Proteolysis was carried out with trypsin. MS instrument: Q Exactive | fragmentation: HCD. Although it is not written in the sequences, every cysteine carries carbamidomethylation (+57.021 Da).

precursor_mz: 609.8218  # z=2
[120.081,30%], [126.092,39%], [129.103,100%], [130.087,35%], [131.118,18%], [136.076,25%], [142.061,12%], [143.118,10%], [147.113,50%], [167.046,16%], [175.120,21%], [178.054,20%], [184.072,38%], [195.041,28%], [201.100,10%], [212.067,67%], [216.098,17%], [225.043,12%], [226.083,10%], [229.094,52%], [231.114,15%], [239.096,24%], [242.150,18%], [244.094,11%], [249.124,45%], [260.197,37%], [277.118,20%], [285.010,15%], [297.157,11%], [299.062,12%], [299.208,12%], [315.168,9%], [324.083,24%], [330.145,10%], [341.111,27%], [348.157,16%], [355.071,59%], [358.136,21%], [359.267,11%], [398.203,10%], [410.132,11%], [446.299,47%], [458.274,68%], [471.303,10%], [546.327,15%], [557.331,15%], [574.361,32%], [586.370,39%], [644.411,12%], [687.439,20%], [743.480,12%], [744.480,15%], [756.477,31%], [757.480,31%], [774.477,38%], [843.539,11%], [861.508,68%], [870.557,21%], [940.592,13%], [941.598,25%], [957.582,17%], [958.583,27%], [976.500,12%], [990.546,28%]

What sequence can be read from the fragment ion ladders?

Precursor: m/z 609.8218; charge: 2+; neutral mass: 1217.629 Da.

y series, C-terminal residue first, counted from water plus a proton (19.018):
y1 147.113: +128.095 = K
y2 260.197: +113.084 = L/I
y3 359.267: +99.070 = V
y4 446.299: +87.032 = S
y5 574.361: +128.062 = Q
y6 687.439: +113.078 = L/I
y7 774.477: +87.038 = S
y8 861.508: +87.031 = S
y9 990.546: +129.038 = E
From the final y ion to the full peptide (MH+): 228.09 = a gap (could be M + P, or N + N, in either order)

b ions, from the N-terminus, starting at a proton (1.007):
b2 229.094: +228.087 = a gap (could be M + P, or N + N, in either order)
b3 358.136: +129.042 = E

Partial sequence: [228.087]ESSLQSVLK. Mass does not tell L from I, so L stands for either.

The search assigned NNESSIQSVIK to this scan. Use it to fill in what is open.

NN accounts for the 228.087 gap (calc. 228.086).
Whole peptide: calculated 1217.625 Da, measured 1217.629.

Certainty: 0.99
Matched peaks: 129.10 = y1-H2O, 130.09 = y1-NH3, 147.11 = y1, 201.10 = a2, 212.07 = b2-NH3, 229.09 = b2, 260.20 = y2, 297.16 = internal QSV-H2O, 315.17 = internal QSV, 330.15 = a3, 341.11 = b3-NH3, 358.14 = b3, 359.27 = y3, 446.30 = y4, 557.33 = y5-NH3, 574.36 = y5, 687.44 = y6, 774.48 = y7, 861.51 = y8, 990.55 = y9